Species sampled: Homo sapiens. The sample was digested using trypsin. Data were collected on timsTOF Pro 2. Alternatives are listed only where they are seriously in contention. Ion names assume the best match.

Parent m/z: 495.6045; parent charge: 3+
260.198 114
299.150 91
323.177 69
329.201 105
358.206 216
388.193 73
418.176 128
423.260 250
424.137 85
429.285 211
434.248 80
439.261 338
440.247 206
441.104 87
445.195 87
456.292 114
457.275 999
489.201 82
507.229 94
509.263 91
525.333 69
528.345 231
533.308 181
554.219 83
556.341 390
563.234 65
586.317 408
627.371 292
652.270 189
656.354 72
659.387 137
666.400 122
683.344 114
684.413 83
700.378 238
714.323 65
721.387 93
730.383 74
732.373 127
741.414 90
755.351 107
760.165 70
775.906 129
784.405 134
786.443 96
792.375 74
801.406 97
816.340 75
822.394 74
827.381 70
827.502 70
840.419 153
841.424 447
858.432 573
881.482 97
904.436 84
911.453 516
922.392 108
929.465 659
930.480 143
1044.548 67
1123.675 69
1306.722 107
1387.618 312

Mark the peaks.
- 260.198: y2 +IK
- 423.260: y3 +Y
- 586.317: y4 +Y
- 700.378: y5 +N
- 801.406: y6 +T
- 858.432: y7 +G
- 929.465: y8 +A
- 358.206: b3 +KTQ
- 457.275: b4 +V
- 556.341: b5 +V
- 627.371: b6 +A
- 684.413: b7 +G
- 683.344: y5-NH3
- 840.419: y7-H2O
- 841.424: y7-NH3
- 911.453: y8-H2O
- 439.261: b4-H2O
- 440.247: b4-NH3
- 666.400: b7-H2O
- 881.482: b9-H2O
- 1044.548: b10-H2O
- 528.345: a5

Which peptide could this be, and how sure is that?
KTQVVAGTNYYIK
Confidence in the match: very high, 99%

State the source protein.
Cystatin-A (CSTA, P01040), residues 44 to 56.

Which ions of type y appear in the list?
y2, y3, y4, y5, y6, y7 and y8.

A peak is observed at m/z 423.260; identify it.
For m/z 423.260, the assignment is y3: the last 3 residues (YIK), charge 1+.

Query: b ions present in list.
b3, b4, b5, b6 and b7.